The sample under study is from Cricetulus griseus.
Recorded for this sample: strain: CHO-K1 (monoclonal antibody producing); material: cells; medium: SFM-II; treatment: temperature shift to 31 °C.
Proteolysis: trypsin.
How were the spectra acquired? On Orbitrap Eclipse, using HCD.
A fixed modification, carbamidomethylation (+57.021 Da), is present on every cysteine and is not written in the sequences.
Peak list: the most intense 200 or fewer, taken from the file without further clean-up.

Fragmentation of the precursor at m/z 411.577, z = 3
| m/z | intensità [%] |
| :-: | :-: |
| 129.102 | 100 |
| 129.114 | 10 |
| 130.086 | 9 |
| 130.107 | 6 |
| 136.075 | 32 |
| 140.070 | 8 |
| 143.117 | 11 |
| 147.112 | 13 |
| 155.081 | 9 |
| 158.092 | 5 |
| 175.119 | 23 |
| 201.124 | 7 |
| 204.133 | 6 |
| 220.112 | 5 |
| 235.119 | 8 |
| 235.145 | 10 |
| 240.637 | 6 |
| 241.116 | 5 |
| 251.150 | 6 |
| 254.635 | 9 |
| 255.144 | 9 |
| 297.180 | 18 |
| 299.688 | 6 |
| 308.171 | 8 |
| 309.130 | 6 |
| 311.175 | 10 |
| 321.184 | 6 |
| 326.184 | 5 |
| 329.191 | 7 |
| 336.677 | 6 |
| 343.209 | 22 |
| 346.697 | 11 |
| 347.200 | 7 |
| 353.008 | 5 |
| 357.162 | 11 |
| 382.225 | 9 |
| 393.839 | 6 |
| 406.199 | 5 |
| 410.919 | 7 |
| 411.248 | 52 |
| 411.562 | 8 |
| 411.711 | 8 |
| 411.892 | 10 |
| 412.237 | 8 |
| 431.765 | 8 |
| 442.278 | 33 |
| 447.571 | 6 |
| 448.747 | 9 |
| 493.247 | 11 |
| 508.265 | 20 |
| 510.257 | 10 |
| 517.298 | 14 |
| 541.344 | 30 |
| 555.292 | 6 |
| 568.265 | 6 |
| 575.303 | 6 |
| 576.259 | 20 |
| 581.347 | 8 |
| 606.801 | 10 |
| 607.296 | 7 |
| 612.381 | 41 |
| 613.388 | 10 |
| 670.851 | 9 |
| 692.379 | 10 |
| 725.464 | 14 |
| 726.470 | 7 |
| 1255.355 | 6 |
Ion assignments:
| m/z | ion |
|---|---|
| 175.12 | y(1) |
| 343.21 | y(3) |
| 442.28 | y(4) |
| 541.34 | y(5) |
| 612.38 | y(6) |
| 725.46 | y(7) |
| 431.77 | y(8)++ |
| 517.30 | y(10)++ |
| 581.35 | y(11)++ |
| 508.27 | b(5) |
| 254.64 | b(5)++ |
| 311.18 | b(6)++ |
| 692.38 | b(7) |
| 346.70 | b(7)++ |
| 158.09 | y(1)-NH3 |
| 255.14 | y(2)-NH3 |
| 326.18 | y(3)-NH3 |
| 308.17 | GHL internal |
| 309.13 | NGH internal |
| 129.11 | imm. R |
| 347.20 | b(7)++ 13C |
| 613.39 | y(6) 13C |
| 726.47 | y(7) 13C |
Putative IDs: {"AKNGHLAVVAPR": "secure, 99%"}
Mods: none; Formula: C54H93N19O14; Monoisotopic mass: 1231.7149 Da; Matched intensity: 38%; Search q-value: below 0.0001; Protein's organism: Cricetulus griseus; Measured neutral mass: 1231.709 Da; Residues whose order the peaks leave open: N3-G4, A10-P11